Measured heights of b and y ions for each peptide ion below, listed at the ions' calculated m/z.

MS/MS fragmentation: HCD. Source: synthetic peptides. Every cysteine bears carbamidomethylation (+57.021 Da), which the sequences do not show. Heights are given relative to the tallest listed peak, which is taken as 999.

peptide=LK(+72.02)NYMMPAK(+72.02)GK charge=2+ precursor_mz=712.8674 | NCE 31
147.113 (999) y1; 204.134 (89) y2; 314.207 (189) b2; 352.194 (7) y6^2+; 404.250 (77) y3; 427.201 (6) b6^2+;
428.250 (101) b3; 475.287 (35) y4; 499.246 (21) y8^2+; 572.340 (386) y5; 591.314 (43) b4; 703.381 (171) y6;
722.354 (20) b5; 834.421 (105) y7; 853.395 (5) b6; 997.485 (44) y8; 1021.485 (16) b8; 1111.527 (171) y9;
1311.644 (9) y10

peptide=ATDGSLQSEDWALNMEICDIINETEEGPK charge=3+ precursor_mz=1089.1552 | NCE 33
244.166 (236) y2; 301.187 (597) y3; 345.140 (217) b4; 430.230 (404) y4; 660.320 (620) y6; 673.315 (316) b7;
903.405 (999) y8; 1016.490 (956) y9; 1129.573 (461) y10; 1244.600 (336) y11; 1374.617 (284) b13; 1404.631 (740) y12;
1517.715 (399) y13

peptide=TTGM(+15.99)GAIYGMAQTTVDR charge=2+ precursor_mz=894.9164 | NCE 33
175.119 (305) y1; 203.103 (42) b2; 260.124 (56) b3; 290.146 (49) y2; 389.214 (33) y3; 407.159 (70) b4;
490.262 (68) y4; 535.218 (68) b6; 591.310 (87) y5; 719.368 (101) y6; 790.405 (219) y7; 921.446 (97) y8;
978.467 (722) y9; 1141.531 (999) y10; 1254.615 (514) y11; 1325.652 (129) y12; 1382.673 (278) y13